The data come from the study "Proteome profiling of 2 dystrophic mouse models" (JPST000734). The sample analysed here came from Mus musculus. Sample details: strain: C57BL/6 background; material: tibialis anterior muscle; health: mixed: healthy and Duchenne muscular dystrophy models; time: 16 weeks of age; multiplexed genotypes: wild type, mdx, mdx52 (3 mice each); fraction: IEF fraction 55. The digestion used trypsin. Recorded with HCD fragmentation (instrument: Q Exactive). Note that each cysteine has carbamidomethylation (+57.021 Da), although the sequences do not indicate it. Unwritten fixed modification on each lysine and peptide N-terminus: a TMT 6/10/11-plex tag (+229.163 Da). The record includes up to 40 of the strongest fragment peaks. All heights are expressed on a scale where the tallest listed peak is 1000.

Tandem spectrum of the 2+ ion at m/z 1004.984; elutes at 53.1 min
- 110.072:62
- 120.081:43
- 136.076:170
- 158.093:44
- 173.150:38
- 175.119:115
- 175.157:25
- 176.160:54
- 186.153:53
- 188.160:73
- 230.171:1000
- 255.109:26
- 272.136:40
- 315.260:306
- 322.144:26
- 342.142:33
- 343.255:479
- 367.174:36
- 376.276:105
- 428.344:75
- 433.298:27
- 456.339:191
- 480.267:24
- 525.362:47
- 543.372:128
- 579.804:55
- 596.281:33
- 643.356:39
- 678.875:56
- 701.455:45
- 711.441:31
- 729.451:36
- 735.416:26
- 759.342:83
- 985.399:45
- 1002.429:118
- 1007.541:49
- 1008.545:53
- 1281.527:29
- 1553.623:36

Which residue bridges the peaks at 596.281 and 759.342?
Gap: 163.061 | Match: tyrosine (Y) | Residue mass: 163.063

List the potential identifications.
LISWYDNEYGYSNR
Est. probability: 99%

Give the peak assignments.
immonium Y (136.076) | y1-17 (158.093) | y1 (175.119) | whole tag (230.171) | y2-17 (272.136) | a1 (315.260) | b1 (343.255) | a2 (428.344) | b2 (456.339) | b3-18 (525.362) | b3 (543.372) | y5 (596.281) | a4 (701.455) | b4-18 (711.441) | b4 (729.451) | y6 (759.342) | y8-17 (985.399) | y8 (1002.429) | b6 (1007.541) | b6 isotope (1008.545) | y12 (1553.623)

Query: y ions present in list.
y1, y5, y6, y8 and y12.

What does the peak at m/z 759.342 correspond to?
The peak at m/z 759.342 is assigned to y6, which represents the last 6 residues (YGYSNR), charge 1+.

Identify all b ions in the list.
b1, b2, b3, b4 and b6.

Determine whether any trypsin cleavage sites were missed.
No missed cleavages.